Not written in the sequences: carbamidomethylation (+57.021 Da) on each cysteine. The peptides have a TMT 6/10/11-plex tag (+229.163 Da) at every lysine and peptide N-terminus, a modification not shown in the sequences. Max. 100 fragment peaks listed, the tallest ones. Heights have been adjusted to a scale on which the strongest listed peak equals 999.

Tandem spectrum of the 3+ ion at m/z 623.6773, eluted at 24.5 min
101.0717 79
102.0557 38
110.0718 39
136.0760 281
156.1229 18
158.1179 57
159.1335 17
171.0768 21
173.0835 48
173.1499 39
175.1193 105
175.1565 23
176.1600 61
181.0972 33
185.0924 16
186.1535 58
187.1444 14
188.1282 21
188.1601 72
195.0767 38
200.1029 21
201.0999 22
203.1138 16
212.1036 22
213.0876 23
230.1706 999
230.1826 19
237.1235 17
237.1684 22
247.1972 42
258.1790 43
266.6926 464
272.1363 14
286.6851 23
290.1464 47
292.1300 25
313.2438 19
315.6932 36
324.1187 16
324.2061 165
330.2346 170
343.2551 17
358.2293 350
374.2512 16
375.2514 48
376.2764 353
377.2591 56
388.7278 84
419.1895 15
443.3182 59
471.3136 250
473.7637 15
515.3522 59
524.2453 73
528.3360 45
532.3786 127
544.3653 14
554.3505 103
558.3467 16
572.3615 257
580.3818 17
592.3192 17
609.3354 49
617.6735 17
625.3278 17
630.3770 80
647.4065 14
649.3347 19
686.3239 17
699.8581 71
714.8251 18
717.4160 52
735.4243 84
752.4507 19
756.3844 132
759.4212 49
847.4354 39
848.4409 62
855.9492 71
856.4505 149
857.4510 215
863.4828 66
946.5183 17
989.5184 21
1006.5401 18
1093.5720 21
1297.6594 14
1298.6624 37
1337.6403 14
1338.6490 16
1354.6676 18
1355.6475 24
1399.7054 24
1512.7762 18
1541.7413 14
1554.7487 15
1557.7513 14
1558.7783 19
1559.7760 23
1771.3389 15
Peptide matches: unknown
Precursor neutral mass: 1868.010 Da

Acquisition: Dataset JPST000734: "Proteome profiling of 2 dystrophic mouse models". Species sampled: Mus musculus. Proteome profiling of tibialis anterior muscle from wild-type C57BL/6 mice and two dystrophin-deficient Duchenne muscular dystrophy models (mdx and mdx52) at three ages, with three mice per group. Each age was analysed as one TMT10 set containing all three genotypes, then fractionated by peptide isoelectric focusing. Conditions of this sample: strain: C57BL/6 background; material: tibialis anterior muscle; health: mixed: healthy and Duchenne muscular dystrophy models; time: 80 weeks of age; multiplexed genotypes: wild type, mdx, mdx52 (3 mice each); fraction: IEF fraction 66. Protein cleavage by trypsin. Fragment spectra were generated by HCD and measured on Q Exactive.